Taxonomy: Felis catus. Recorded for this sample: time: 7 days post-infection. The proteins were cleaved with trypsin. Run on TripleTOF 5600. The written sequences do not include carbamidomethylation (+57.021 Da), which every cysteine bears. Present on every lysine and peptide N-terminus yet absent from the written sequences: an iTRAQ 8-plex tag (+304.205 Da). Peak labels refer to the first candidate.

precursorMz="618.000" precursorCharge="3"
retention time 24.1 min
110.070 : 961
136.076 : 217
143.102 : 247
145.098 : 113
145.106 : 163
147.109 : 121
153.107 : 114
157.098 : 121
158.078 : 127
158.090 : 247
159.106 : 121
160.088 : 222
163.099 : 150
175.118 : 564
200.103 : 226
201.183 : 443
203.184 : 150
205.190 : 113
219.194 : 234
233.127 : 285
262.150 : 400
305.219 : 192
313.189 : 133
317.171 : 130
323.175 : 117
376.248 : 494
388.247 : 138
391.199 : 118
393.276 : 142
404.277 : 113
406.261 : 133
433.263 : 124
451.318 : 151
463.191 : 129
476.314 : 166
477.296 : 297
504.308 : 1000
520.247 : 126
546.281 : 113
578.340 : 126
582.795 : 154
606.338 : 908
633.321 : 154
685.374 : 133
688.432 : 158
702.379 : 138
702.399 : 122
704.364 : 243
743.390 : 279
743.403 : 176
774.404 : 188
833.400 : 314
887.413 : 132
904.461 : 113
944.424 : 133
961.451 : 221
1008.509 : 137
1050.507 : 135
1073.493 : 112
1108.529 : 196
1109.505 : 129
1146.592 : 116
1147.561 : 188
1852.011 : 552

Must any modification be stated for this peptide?
No modification to report.

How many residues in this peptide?
Its length is 13 residues.

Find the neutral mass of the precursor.
A neutral mass of 1850.978 Da follows from (m/z − 1.00728) × 3.

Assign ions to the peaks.
y1 175.118, y5 702.399, y7 904.461, y9(2+) 582.795, b1 376.248, b2 504.308, b4 688.432, y1-NH3 158.090, y5-NH3 685.374, y7-NH3 887.413, a2 476.314, int. QLA 313.189, Imm-Y 136.076

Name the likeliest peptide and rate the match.
AQLAPYSDELRER [high]

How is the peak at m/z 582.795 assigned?
m/z 582.795, ion y9(2+), the last 9 residues (PYSDELRER), charge 2+.

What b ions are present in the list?
b1, b2 and b4.

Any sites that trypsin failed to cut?
1 found, after R11.